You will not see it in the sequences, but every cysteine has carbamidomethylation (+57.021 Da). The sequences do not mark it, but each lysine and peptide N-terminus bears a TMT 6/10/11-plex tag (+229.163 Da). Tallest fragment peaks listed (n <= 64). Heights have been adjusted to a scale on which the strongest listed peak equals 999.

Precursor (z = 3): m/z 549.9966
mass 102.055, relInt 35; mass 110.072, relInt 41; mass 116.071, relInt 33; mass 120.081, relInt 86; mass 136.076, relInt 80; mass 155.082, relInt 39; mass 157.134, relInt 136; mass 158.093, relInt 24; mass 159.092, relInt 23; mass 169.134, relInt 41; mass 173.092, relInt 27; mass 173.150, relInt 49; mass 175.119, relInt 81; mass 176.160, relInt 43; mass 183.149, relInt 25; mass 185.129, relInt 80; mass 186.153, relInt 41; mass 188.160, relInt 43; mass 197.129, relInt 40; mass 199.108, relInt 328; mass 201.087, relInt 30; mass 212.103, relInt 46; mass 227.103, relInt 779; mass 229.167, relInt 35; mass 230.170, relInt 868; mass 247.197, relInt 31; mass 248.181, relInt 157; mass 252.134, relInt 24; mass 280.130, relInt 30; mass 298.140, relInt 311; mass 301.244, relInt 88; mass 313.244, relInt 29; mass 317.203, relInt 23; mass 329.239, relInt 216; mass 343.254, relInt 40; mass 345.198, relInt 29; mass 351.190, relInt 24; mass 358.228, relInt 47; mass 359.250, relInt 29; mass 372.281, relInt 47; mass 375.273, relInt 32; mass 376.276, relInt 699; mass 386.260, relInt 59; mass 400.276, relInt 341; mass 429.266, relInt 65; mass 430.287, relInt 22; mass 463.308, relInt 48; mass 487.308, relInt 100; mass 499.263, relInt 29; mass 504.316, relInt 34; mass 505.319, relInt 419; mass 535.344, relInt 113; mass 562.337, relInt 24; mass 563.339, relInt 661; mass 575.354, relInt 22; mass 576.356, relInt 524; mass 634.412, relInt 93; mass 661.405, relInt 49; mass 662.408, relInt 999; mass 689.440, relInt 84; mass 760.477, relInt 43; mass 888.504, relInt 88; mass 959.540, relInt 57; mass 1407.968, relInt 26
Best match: VAYVPEALAEK 99%
Mods: only the fixed ones | Elemental formula: C71[13C]8H128N14[15N]2O21 | Matched intensity: 84% | Bonds covered: 9 of 10 | Precursor neutral mass: 1646.968 Da | Peptide ends: one end was not made by the enzyme
Matched peaks: y1 at 376.276; y2 at 505.319; y3 at 576.356; y4 at 689.440; y5 at 760.477; b1 at 329.239; b2 at 400.276; b3 at 563.339; b4 at 662.408; b6 at 888.504; b7 at 959.540; y1-NH3 at 359.250; y2-H2O at 487.308; a1 at 301.244; a2 at 372.281; a3 at 535.344; a4 at 634.412; internal AL-CO at 157.134; internal VP-CO at 169.134; internal EA-CO at 173.092; internal AL at 185.129; internal VP at 197.129; internal PE-CO at 199.108; internal EA at 201.087; internal PE at 227.103; internal PEA-H2O at 280.130; internal PEA at 298.140; E immonium at 102.055; Y immonium at 136.076; cleaved tag at 230.170

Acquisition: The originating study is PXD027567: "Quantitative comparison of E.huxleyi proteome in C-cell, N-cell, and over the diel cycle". The origin of the sample is Emiliania huxleyi. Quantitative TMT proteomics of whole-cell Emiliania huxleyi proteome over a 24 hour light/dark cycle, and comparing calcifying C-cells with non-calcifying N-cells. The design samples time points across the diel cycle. Proteolysis was carried out with trypsin. Spectra were recorded on Q Exactive HF using HCD fragmentation.